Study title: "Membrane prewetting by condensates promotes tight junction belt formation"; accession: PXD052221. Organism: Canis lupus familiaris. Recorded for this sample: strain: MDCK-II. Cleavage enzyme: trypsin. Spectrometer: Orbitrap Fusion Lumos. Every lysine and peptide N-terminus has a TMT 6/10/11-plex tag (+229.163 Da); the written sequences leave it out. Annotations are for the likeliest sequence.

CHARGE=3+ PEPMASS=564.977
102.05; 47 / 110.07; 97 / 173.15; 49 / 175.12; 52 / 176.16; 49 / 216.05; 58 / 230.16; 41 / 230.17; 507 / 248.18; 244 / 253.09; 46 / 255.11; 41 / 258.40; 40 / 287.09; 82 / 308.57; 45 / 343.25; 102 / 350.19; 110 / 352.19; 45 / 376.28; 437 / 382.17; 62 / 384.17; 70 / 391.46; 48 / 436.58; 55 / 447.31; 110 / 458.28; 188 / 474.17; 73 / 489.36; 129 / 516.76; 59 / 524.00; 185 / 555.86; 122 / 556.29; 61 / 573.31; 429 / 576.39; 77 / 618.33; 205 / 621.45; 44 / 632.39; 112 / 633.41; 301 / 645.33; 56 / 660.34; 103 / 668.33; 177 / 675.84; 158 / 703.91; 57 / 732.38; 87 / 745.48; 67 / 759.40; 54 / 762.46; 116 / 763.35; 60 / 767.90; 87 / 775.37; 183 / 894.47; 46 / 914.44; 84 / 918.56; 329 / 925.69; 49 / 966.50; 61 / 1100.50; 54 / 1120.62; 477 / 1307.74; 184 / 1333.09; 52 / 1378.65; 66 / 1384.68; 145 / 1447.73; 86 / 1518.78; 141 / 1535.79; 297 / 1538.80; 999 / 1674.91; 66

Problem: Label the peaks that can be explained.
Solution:
y1 +K: 376.28
y2 +I: 489.36
y3 +S: 576.39
y4 +G: 633.41
y5 +E: 762.46
y6 +R: 918.56
y8 +SD: 1120.62
y9²⁺ +D: 618.33
y10²⁺ +D: 675.84
b1 +L: 343.25
b2 +D: 458.28
b3 +D: 573.31
b4 +S: 660.34
b5 +D: 775.37
b6-NH3: 914.44
b8-NH3: 1100.50
imm E: 102.05
cleaved tag: 230.17

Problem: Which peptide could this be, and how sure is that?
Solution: LDDSDREGSIK - very high

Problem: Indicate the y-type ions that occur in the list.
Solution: y1, y2, y3, y4, y5, y6, y8, y9 and y10.

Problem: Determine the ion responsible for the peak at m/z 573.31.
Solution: m/z 573.31 is due to b3, that is, the first 3 residues (LDD), charge 1+.

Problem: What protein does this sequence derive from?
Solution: Interferon induced protein with tetratricopeptide repeats 5 (IFIT5, A0A8C0TZD0), residues 203 to 213.

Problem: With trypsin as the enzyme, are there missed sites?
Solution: Missed cleavages: 1; C-terminal to R6.